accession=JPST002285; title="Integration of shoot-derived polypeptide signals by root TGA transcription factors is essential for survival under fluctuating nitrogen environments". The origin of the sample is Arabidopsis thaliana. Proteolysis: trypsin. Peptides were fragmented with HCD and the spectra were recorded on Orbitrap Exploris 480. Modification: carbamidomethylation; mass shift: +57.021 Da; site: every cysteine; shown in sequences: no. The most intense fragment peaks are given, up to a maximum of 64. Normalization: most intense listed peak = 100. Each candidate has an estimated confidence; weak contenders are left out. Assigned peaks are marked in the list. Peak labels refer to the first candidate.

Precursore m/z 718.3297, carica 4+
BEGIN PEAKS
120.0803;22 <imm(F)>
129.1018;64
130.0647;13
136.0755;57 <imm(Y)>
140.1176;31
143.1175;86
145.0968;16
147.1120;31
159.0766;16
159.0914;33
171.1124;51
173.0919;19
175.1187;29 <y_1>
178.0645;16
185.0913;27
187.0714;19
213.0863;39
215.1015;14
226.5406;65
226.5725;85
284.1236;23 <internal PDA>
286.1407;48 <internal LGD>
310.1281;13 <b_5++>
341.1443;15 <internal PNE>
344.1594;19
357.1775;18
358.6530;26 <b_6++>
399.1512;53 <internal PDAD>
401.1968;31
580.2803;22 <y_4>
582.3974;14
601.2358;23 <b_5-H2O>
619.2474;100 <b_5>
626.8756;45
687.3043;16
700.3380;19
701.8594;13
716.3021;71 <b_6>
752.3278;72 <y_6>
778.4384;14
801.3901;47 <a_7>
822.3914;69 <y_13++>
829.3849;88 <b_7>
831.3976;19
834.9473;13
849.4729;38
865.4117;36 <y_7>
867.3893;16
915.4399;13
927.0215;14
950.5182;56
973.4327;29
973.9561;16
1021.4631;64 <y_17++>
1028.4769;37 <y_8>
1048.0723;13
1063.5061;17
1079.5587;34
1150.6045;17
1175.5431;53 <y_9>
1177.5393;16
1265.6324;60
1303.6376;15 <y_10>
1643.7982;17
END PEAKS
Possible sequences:
  SMREDPLPDADPNEKFYLGDNQYR (0.99)
Modified residues: none; Precursor error: -2.8 ppm; Explained intensity: 45%; Cleavages seen: 11 of 23; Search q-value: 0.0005; Stretches of unproven order: S1-D5, P8-D11, P12-E14, G19-D20, N21-Y23